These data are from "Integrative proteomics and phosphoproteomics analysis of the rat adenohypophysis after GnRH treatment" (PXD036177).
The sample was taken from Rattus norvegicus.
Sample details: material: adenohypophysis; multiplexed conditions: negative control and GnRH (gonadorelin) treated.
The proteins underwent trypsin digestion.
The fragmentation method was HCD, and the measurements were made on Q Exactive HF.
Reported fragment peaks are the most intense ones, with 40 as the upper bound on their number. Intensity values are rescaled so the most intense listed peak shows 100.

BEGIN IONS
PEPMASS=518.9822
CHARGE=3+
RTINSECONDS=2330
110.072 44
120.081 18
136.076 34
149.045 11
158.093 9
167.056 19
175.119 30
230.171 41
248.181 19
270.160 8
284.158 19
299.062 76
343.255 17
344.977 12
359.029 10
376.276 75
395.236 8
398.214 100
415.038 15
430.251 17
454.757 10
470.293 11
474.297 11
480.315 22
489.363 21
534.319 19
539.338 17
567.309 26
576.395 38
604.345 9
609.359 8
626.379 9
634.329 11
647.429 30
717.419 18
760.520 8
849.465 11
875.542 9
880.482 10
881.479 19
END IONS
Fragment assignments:
376.28  y1
489.36  y2
576.40  y3
647.43  y4
760.52  y5
875.54  y6
430.25  b2
567.31  b3
284.16  b3++
398.21  b5++
454.76  b6++
110.07  H immonium
230.17  cleaved tag
Putative peptide: (+229.16)-AEHLDLASLK(+229.16)
Probability: 99%
PTMs: a TMT 6/10/11-plex tag on the N-terminus and a TMT 6/10/11-plex tag on K10; Formula: C64[13C]8H121N15[15N]2O20; Calculated monoisotopic mass: 1553.9183 Da; Explained intensity: 49%; Backbone bonds with an ion: 8 of 9; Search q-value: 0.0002; Stretches of unproven order: A1-E2